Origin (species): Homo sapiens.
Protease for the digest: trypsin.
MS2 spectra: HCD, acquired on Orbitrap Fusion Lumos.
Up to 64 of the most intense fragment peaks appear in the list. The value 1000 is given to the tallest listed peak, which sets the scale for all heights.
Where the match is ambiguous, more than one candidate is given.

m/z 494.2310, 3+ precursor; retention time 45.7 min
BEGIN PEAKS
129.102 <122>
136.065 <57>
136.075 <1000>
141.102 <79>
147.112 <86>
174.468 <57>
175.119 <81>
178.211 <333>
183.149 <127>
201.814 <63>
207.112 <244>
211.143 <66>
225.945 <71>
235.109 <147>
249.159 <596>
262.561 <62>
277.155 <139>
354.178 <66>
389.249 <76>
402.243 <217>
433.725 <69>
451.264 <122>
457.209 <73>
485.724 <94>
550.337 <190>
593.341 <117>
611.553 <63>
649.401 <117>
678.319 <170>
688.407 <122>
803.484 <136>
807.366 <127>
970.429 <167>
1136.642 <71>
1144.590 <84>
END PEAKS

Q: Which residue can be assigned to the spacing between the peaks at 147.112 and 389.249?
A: They sit 242.137 apart, and that matches lysine (K) with a diglycine remnant of ubiquitin (residue mass 242.138).

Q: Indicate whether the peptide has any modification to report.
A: Yes, carbamidomethylation on C7 and a diglycine remnant of ubiquitin on K9.

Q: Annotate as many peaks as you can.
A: 147.112 [y1 +K]; 389.249 [y2 +K(+114.04)]; 678.319 [y4 +C(+57.02)E]; 807.366 [y5 +E]; 970.429 [y6 +Y]; 485.724 [y6^2]; 277.155 [b2 +YL]; 129.102 [y1-H2O]; 249.159 [a2]; 207.112 [YA-CO internal]; 235.109 [YA internal]; 136.075 [immonium Y]

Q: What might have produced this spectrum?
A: YLYAYEC(+57.02)EK(+114.04)K
Confidence in the match: secure, 99%

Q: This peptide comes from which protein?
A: AT-rich interactive domain-containing protein 3B (ARID3B, Q8IVW6), residues 298 to 307.

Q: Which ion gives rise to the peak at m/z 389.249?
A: It is y2 at m/z 389.249: the last 2 residues (KK), charge 1+.